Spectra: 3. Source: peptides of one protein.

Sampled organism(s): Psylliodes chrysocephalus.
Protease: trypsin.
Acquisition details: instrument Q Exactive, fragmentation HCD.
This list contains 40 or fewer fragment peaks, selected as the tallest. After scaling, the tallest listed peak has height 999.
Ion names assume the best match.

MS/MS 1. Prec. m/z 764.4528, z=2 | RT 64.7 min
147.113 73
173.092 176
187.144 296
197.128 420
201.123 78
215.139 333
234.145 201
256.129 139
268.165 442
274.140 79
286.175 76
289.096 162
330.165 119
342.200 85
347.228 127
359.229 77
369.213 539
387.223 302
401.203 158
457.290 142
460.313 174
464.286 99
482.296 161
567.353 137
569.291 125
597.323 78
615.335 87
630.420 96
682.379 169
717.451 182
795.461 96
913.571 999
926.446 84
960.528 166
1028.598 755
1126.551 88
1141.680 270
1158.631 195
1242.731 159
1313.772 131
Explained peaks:
147.113: y1 +K
234.145: y2 +S
347.228: y3 +I
460.313: y4 +I
630.420: y6 +GI
717.451: y7 +S
359.229: y7 2+
913.571: y9 +PV
457.290: y9 2+
1028.598: y10 +D
1141.680: y11 +I
1242.731: y12 +T
1313.772: y13 +A
215.139: b2 +LT
286.175: b3 +A
387.223: b4 +T
615.335: b6 +ID
197.128: b2-H2O
268.165: b3-H2O
369.213: b4-H2O
482.296: b5-H2O
597.323: b6-H2O
187.144: a2
173.092: int(TA)
201.123: int(IS)
256.129: int(TAT-H2O)
274.140: int(TAT)
330.165: int(TID)
401.203: int(ATID)
567.353: int(PVSGII)
Proposed sequence: LTATIDPVSGIIISK
Reliability: secure
Lower-ranked matches: -

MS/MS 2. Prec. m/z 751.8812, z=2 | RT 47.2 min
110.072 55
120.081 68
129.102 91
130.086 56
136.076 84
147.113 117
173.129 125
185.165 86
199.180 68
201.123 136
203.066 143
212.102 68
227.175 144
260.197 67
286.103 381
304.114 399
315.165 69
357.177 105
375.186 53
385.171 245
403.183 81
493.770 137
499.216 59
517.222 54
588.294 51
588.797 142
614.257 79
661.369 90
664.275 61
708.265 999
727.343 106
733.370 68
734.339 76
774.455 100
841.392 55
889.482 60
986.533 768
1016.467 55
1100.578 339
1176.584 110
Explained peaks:
147.113: y1 +K
260.197: y2 +I
661.369: y5 +C[+57.0215]QI
774.455: y6 +L
889.482: y7 +D
986.533: y8 +P
493.770: y8 2+
1100.578: y9 +N
203.066: b2 +SD
304.114: b3 +T
403.183: b4 +V
517.222: b5 +N
129.102: y1-H2O
130.086: y1-NH3
286.103: b3-H2O
385.171: b4-H2O
499.216: b5-H2O
375.186: a4
173.129: int(TV-CO)
199.180: int(II-CO)
201.123: int(TV)
212.102: int(NP)
227.175: int(II)
315.165: int(TVN)
614.257: int(PDLC[+57.0215]Q)
727.343: int(PDLC[+57.0215]QI)
Proposed sequence: SDTVNPDLC[+57.0215]QIIK
Reliability: secure
Lower-ranked matches: -

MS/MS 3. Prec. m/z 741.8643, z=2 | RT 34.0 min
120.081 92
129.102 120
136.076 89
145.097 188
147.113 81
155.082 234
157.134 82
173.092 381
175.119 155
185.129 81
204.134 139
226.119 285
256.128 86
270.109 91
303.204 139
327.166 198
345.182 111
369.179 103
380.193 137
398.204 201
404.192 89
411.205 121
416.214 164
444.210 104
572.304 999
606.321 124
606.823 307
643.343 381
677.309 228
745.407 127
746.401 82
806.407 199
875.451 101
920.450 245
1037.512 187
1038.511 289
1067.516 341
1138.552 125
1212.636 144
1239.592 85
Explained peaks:
147.113: y1 +K
204.134: y2 +G
303.204: y3 +V
572.304: y6 +PGD
643.343: y7 +A
806.407: y8 +Y
920.450: y9 +N
1067.516: y10 +F
1138.552: y11 +A
1239.592: y12 +T
173.092: b2 +AT
345.182: b4 +AT
416.214: b5 +A
129.102: y1-H2O
155.082: b2-H2O
226.119: b3-H2O
327.166: b4-H2O
398.204: b5-H2O
145.097: a2
270.109: int(PGD)
369.179: int(PGDV)
120.081: Imm-F
136.076: Imm-Y
Proposed sequence: ATATAFNYAPGDVGK
Reliability: secure
Lower-ranked matches: -

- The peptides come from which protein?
  Moesin/ezrin/radixin homolog 1 (PSYICH_LOCUS12471, A0A9P0D1A4).